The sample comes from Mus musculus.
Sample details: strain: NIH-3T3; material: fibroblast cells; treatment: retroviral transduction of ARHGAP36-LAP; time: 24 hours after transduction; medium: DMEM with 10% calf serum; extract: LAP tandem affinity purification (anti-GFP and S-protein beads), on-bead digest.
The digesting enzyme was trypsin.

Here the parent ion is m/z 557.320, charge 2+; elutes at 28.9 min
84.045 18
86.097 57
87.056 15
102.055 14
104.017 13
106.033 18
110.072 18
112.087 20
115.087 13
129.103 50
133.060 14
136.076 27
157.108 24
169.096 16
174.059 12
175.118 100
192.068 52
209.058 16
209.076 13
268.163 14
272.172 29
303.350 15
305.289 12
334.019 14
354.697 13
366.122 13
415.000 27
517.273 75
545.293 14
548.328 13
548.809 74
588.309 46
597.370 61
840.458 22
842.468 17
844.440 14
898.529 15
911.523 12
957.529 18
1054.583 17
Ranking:
  RLVLDENVR, probability 99%
Mods: none; Bond coverage: 5 of 8; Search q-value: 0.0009; Residues the ladder does not order: V3-D5, E6-N7
Annotated peaks:
84.045  immonium E-H2O
86.097  immonium L/I
87.056  immonium N
102.055  immonium E
112.087  immonium R-NH3
157.108  y1-H2O
175.118  y1
517.273  y4
548.809  prec-NH3++
597.370  b5
840.458  b7
844.440  y7
957.529  y8